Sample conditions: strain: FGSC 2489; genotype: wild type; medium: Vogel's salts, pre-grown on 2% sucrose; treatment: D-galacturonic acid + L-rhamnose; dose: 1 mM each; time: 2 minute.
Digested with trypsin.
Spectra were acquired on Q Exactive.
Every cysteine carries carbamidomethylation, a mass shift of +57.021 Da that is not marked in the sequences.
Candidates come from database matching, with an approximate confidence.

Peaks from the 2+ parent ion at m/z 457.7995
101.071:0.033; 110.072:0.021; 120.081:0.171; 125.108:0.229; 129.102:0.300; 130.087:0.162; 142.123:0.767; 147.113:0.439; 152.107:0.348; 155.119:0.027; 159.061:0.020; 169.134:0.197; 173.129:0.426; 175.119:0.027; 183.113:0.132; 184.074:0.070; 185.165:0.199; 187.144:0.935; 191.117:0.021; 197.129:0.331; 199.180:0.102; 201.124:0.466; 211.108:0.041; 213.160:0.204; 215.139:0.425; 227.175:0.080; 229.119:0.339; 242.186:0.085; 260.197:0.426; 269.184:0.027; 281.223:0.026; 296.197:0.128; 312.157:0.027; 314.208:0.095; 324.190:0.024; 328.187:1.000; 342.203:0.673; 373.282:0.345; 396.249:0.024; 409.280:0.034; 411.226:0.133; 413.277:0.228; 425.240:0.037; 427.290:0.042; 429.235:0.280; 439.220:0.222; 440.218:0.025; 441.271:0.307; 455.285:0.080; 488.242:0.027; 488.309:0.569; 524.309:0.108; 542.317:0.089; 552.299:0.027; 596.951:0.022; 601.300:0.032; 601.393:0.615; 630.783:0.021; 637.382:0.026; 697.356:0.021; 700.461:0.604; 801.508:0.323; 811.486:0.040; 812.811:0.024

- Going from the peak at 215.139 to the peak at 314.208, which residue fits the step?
  The gap is 99.069, which matches valine (V), residue mass 99.068.

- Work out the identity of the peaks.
  147.113: y1, 260.197: y2, 373.282: y3, 488.309: y4, 601.393: y5, 700.461: y6, 801.508: y7, 215.139: b2, 314.208: b3, 427.290: b4, 542.317: b5, 129.102: y1-H2O, 130.087: y1-NH3, 242.186: y2-H2O, 197.129: b2-H2O, 296.197: b3-H2O, 409.280: b4-H2O, 524.309: b5-H2O, 187.144: a2, 173.129: int TV-CO, 183.113: int TV-H2O, 185.165: int VI-CO, 199.180: int LL-CO, 201.124: int TV, 213.160: int VI, 227.175: int LL, 229.119: int ID, 328.187: int VID, 342.203: int IDL, 429.235: int TVID, 441.271: int VIDL, 455.285: int IDLL

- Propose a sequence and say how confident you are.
  LTVIDLLK
Confidence in the match: 99%